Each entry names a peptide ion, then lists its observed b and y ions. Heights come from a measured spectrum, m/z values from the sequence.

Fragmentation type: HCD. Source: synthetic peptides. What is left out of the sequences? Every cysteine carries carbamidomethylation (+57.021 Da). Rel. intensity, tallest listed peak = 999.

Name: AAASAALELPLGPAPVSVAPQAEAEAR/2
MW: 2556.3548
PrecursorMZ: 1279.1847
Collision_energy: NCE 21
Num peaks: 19
175.119 71 y_1
246.156 71 y_2
443.225 71 b_6
446.236 71 y_4
556.309 107 b_7
685.352 428 b_8
798.436 999 b_9
871.427 285 y_8
880.471 107 y_18^2+
942.464 214 y_9
1008.572 143 b_11
1065.594 250 b_12
1128.564 107 y_11
1233.684 71 b_14
1324.686 214 y_13
1492.775 178 y_15
1615.905 71 b_18
1759.934 535 y_18
1873.018 71 y_19

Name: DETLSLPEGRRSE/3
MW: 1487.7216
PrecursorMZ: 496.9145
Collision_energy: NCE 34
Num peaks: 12
148.060 20 y_1
245.077 310 b_2
302.662 90 y_5^2+
346.124 80 b_3
415.709 210 y_7^2+
472.251 130 y_8^2+
515.767 999 y_9^2+
572.309 569 y_10^2+
604.316 20 y_5
622.833 929 y_11^2+
627.826 20 b_11^2+
830.411 20 y_7

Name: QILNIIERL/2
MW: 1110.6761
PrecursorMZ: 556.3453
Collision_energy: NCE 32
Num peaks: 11
242.150 170 b_2
288.203 100 y_2
355.234 40 b_3
417.246 250 y_3
469.277 20 b_4
490.798 160 b_8^2+
530.330 569 y_4
643.414 300 y_5
757.457 709 y_6
870.541 999 y_7
983.625 50 y_8

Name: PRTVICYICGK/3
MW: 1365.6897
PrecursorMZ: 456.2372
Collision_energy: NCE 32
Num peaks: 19
147.113 130 y_1
178.108 30 b_3^2+
204.134 200 y_2
227.642 90 b_4^2+
239.128 10 y_4^2+
254.161 80 b_2
284.184 40 b_5^2+
320.660 10 y_5^2+
355.209 180 b_3
364.165 919 y_3
400.675 40 y_6^2+
454.277 999 b_4
477.249 519 y_4
567.361 679 b_5
640.312 440 y_5
727.392 120 b_6
800.343 280 y_6
890.455 50 b_7
913.427 10 y_7

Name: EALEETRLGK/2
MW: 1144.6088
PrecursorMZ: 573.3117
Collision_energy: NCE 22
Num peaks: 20
147.113 120 y_1
201.087 420 b_2
204.134 180 y_2
314.171 220 b_3
317.218 140 y_3
416.730 120 y_7^2+
443.214 130 b_4
473.272 999 y_8^2+
500.259 20 b_9^2+
508.790 410 y_9^2+
572.256 60 b_5
574.367 370 y_5
673.304 20 b_6
703.410 500 y_6
829.405 120 b_7
832.452 679 y_7
942.489 110 b_8
945.536 250 y_8
999.511 130 b_9
1016.573 20 y_9

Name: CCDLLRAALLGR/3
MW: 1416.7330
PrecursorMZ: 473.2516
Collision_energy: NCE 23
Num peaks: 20
175.119 30 y_1
229.658 30 y_4^2+
232.140 40 y_2
321.069 110 b_2
345.224 120 y_3
378.746 150 y_7^2+
409.686 80 b_6^2+
435.288 220 y_8^2+
436.096 60 b_3
445.205 50 b_7^2+
458.309 190 y_4
480.723 120 b_8^2+
491.830 210 y_9^2+
529.346 40 y_5
537.265 70 b_9^2+
549.180 30 b_4
549.343 999 y_10^2+
600.383 50 y_6
629.358 370 y_11^2+
960.439 10 b_8

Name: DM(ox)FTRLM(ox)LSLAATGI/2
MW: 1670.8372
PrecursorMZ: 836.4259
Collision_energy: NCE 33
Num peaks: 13
132.102 300 y_1
189.123 500 y_2
290.171 516 y_3
464.207 383 b_7^2+
520.749 566 b_8^2+
564.265 999 b_9^2+
620.807 316 b_10^2+
656.325 483 b_11^2+
927.406 216 b_7
1127.522 433 b_9
1240.606 433 b_10
1311.644 516 b_11
1382.681 450 b_12

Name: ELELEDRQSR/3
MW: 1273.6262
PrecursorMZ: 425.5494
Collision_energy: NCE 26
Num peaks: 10
175.119 20 y_1
243.134 40 b_2
262.151 10 y_2
273.659 120 y_4^2+
331.172 260 y_5^2+
390.210 20 y_3
395.694 539 y_6^2+
452.236 799 y_7^2+
516.757 999 y_8^2+
573.299 70 y_9^2+

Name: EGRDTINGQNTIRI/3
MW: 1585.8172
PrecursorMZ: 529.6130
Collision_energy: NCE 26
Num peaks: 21
132.102 130 y_1
288.203 217 y_2
372.722 87 y_6^2+
393.691 87 b_7^2+
401.233 87 y_7^2+
401.287 304 y_3
422.201 217 b_8^2+
458.254 130 y_8^2+
486.231 130 b_9^2+
502.335 434 y_4
543.252 43 b_10^2+
559.247 261 b_5
593.776 87 b_11^2+
616.378 999 y_5
672.331 478 b_6
744.436 174 y_6
786.374 217 b_7
801.458 217 y_7
843.396 130 b_8
915.501 217 y_8
971.454 87 b_9

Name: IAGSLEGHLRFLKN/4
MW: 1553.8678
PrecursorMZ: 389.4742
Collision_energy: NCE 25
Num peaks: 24
133.061 120 y_1
185.128 170 b_2
261.156 100 y_2
309.856 20 y_7^3+
328.863 40 y_8^3+
329.182 40 b_4
339.208 30 y_5^2+
371.877 20 y_9^3+
374.240 10 y_3
395.750 50 y_6^2+
409.572 230 y_10^3+
438.582 300 y_11^3+
442.266 10 b_5
457.589 420 y_12^3+
464.280 150 y_7^2+
481.269 290 y_13^3+
492.791 619 y_8^2+
521.308 20 y_4
557.312 999 y_9^2+
613.854 519 y_10^2+
657.370 400 y_11^2+
685.881 500 y_12^2+
790.493 50 y_6
984.574 20 y_8